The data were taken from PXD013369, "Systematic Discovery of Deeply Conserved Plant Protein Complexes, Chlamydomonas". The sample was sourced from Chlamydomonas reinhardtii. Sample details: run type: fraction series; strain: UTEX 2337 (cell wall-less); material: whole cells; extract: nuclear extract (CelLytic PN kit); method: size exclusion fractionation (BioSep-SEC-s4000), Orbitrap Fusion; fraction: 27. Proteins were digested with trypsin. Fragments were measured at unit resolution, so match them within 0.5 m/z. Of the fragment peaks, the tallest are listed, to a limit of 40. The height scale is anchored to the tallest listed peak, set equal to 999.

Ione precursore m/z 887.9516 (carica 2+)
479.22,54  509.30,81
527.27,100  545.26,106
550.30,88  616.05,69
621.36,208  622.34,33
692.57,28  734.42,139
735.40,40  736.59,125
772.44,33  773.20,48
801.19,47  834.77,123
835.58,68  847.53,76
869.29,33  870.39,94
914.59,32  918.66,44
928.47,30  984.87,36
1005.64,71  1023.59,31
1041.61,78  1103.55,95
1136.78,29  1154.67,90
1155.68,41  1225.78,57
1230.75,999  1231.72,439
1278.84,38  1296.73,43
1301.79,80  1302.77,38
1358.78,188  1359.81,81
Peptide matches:
#1 SSELGAPQSAIIAANW(+31.99)K [0.90]
Elemental formula: C77H123N21O27
Calculated mass: 1773.8897 Da
Bonds covered: 12 of 16
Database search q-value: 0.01
Order taken from the database: P7-Q8, N15-K17
Fragment matches:
479.22,54[y3]  509.30,81[?]
527.27,100[b6-H2O]  545.26,106[b6]
550.30,88[y4]  616.05,69[y11++]
621.36,208[y5]  622.34,33[y5 M+1]
692.57,28[?]  734.42,139[y6]
735.40,40[y6 M+1]  736.59,125[y14++]
772.44,33[?]  773.20,48[?]
801.19,47[y15++]  834.77,123[?]
835.58,68[?]  847.53,76[y7]
869.29,33[?]  870.39,94[?]
914.59,32[?]  918.66,44[y8]
928.47,30[b10]  984.87,36[?]
1005.64,71[y9]  1023.59,31[b11-H2O]
1041.61,78[b11]  1103.55,95[?]
1136.78,29[b12-H2O]  1154.67,90[b12]
1155.68,41[b12 M+1]  1225.78,57[b13]
1230.75,999[y11]  1231.72,439[y11 M+1]
1278.84,38[b14-H2O]  1296.73,43[b14]
1301.79,80[y12]  1302.77,38[y12 M+1]
1358.78,188[y13]  1359.81,81[y13 M+1]